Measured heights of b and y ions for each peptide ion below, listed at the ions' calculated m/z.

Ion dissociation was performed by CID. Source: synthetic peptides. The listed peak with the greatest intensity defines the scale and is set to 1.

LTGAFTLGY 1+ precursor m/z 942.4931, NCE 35
272.160 <0.01> "b(3)+"
343.198 <0.03> "b(4)+"
352.187 <0.02> "y(3)+"
453.234 <0.09> "y(4)+"
490.266 <0.25> "b(5)+"
591.314 <0.27> "b(6)+"
600.303 <0.14> "y(5)+"
671.340 <0.04> "y(6)+"
704.398 <1.00> "b(7)+"
728.361 <0.12> "y(7)+"
761.419 <0.63> "b(8)+"
829.409 <0.05> "y(8)+"

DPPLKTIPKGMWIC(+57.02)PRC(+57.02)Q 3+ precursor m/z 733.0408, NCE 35
213.087 <0.02> "b(2)+"
232.108 <0.01> "y(3)++"
276.163 <0.02> "b(5)++"
307.107 <0.02> "y(2)+"
310.140 <0.07> "b(3)+"
360.649 <0.03> "y(5)++"
383.229 <0.02> "b(7)++"
417.191 <0.01> "y(6)++"
423.224 <0.07> "b(4)+"
463.208 <0.03> "y(3)+"
510.231 <0.04> "y(7)++"
551.319 <0.09> "b(5)+"
560.261 <0.35> "y(4)+"
575.751 <0.08> "y(8)++"
589.834 <0.08> "b(11)++"
604.262 <0.21> "y(9)++"
652.366 <0.20> "b(6)+"
668.310 <0.19> "y(10)++"
682.873 <0.31> "b(12)++"
716.836 <0.41> "y(11)++"
720.292 <0.64> "y(5)+"
739.415 <0.03> "b(13)++"
765.451 <0.17> "b(7)+"
773.378 <0.10> "y(12)++"
823.902 <0.27> "y(13)++"
833.376 <0.45> "y(6)+"
862.503 <0.15> "b(8)+"
887.949 <0.35> "y(14)++"
944.491 <0.47> "y(15)++"
990.598 <0.05> "b(9)+"
993.018 <1.00> "y(16)++"
1019.455 <0.17> "y(7)+"
1026.023 <0.46> "b(17)++"
1047.620 <0.02> "b(10)+"
1150.495 <0.03> "y(8)+"
1178.660 <0.03> "b(11)+"
1207.517 <0.10> "y(9)+"
1335.612 <0.01> "y(10)+"
1432.665 <0.01> "y(11)+"
1477.824 <0.01> "b(13)+"

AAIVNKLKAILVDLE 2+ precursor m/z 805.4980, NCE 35
256.166 <0.07> "b(3)+"
261.145 <0.04> "y(2)+"
355.234 <0.06> "b(4)+"
376.171 <0.06> "y(3)+"
419.779 <0.01> "b(8)++"
455.298 <0.03> "b(9)++"
469.277 <0.05> "b(5)+"
475.240 <0.07> "y(4)+"
507.316 <0.01> "y(9)++"
511.840 <0.03> "b(10)++"
568.382 <0.06> "b(11)++"
571.363 <0.01> "y(10)++"
588.324 <0.15> "y(5)+"
597.372 <0.08> "b(6)+"
617.916 <0.27> "b(12)++"
628.385 <0.02> "y(11)++"
675.429 <1.00> "b(13)++"
677.919 <0.06> "y(12)++"
701.408 <0.07> "y(6)+"
710.456 <0.27> "b(7)+"
731.971 <0.41> "b(14)++"
734.461 <0.05> "y(13)++"
769.979 <0.02> "y(14)++"
772.445 <0.06> "y(7)+"
838.551 <0.13> "b(8)+"
900.540 <0.12> "y(8)+"
909.588 <0.13> "b(9)+"
1013.624 <0.15> "y(9)+"
1022.672 <0.58> "b(10)+"
1135.756 <0.33> "b(11)+"
1141.719 <0.06> "y(10)+"
1234.825 <0.25> "b(12)+"
1255.762 <0.12> "y(11)+"
1349.851 <0.05> "b(13)+"
1354.830 <0.04> "y(12)+"
1462.936 <0.01> "b(14)+"
1467.915 <0.01> "y(13)+"

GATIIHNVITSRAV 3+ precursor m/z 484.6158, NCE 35
173.116 <0.01> "y(3)++"
189.123 <0.01> "y(2)+"
216.632 <0.01> "y(4)++"
230.114 <0.01> "b(3)+"
267.156 <0.08> "y(5)++"
297.174 <0.02> "b(6)++"
323.698 <0.08> "y(6)++"
343.198 <0.02> "b(4)+"
345.224 <0.05> "y(3)+"
354.195 <0.01> "b(7)++"
373.232 <0.01> "y(7)++"
403.730 <0.21> "b(8)++"
430.253 <0.05> "y(8)++"
432.257 <0.14> "y(4)+"
456.282 <0.12> "b(5)+"
460.272 <0.54> "b(9)++"
498.783 <0.03> "y(9)++"
510.795 <0.08> "b(10)++"
533.304 <1.00> "y(5)+"
554.311 <0.01> "b(11)++"
555.325 <0.17> "y(10)++"
593.341 <0.01> "b(6)+"
611.867 <0.05> "y(11)++"
632.362 <0.04> "b(12)++"
646.388 <0.24> "y(6)+"
662.391 <0.15> "y(12)++"
667.881 <0.12> "b(13)++"
707.383 <0.01> "b(7)+"
745.457 <0.01> "y(7)+"
806.452 <0.16> "b(8)+"
859.500 <0.01> "y(8)+"
919.536 <0.03> "b(9)+"
996.559 <0.01> "y(9)+"
1020.584 <0.01> "b(10)+"
1109.643 <0.01> "y(10)+"